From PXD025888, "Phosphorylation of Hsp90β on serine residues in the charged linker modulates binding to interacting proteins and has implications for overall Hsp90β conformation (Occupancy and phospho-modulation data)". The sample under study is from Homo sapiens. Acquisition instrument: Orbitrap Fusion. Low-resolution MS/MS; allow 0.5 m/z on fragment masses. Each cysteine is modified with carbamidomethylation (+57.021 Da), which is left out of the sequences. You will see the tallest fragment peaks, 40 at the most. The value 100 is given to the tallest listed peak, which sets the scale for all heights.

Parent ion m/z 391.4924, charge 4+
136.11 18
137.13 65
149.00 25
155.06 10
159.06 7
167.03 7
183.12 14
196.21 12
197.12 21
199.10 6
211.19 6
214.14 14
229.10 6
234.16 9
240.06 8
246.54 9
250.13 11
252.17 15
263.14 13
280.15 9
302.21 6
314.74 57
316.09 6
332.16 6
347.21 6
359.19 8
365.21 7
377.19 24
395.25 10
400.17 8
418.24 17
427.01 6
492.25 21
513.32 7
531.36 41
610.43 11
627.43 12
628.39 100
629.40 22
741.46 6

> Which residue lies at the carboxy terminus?
Lysine (K).

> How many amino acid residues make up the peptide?
13 residues long.

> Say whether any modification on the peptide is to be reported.
Affirmative: a heavy SILAC label on K2, a heavy SILAC label on R11 and a heavy SILAC label on K13.

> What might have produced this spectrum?
#1 LK[Label:13C(6)15N(2)]LDSEQLPLR[Label:13C(6)15N(4)]PK[Label:13C(6)15N(2)] 0.99

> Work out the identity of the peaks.
155.06 (y(1)+ +K[Label:13C(6)15N(2)]), 252.17 (y(2)+ +P), 418.24 (y(3)+ +R[Label:13C(6)15N(4)]), 531.36 (y(4)+ +L), 628.39 (y(5)+ +P), 314.74 (y(5)++), 741.46 (y(6)+ +L), 250.13 (b(2)+ +LK[Label:13C(6)15N(2)]), 137.13 (y(1)-H2O+), 234.16 (y(2)-H2O+), 513.32 (y(4)-H2O+), 610.43 (y(5)-H2O+), 629.40 (y(5)+ M+1)

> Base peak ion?
m/z 628.39 = y(5)+; the last 5 residues (PLRPK), charge 1+.

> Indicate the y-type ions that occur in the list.
y1, y2, y3, y4, y5 and y6.

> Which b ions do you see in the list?
b2.